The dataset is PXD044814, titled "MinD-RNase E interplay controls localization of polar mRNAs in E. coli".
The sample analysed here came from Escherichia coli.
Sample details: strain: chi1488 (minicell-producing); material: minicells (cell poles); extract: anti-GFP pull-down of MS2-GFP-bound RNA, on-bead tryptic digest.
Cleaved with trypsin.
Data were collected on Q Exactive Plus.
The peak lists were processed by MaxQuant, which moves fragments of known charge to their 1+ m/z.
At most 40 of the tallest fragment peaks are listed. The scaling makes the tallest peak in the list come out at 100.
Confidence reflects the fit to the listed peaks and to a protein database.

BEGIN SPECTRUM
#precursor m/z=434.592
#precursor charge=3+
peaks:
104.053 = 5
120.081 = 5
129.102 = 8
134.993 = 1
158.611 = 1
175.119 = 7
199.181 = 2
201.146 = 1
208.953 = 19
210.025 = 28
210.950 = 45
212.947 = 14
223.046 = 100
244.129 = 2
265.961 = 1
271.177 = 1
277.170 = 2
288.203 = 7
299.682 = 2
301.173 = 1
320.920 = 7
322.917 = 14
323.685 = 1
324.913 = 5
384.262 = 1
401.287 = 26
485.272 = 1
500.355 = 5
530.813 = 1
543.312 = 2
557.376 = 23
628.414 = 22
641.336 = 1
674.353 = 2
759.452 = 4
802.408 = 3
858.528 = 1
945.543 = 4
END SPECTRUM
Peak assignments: 175.119 [y1 +R] | 288.203 [y2 +I] | 401.287 [y3 +I] | 201.146 [y3^2+] | 500.355 [y4 +V] | 557.376 [y5 +G] | 628.414 [y6 +A] | 759.452 [y7 +M] | 858.528 [y8 +V] | 543.312 [b5] | 674.353 [b6 +M] | 802.408 [b8 +AG] | 271.177 [y2-NH3] | 384.262 [y3-NH3] | 104.053 [imm M]
Ranked matches: {"IDKSVMAGVIIR": "99%"}
Mods: none
Chemical formula: C57H104N16O16S
Intensity explained: 30%
Bonds covered: 8 of 11
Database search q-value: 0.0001
Neutral mass: 1300.754 Da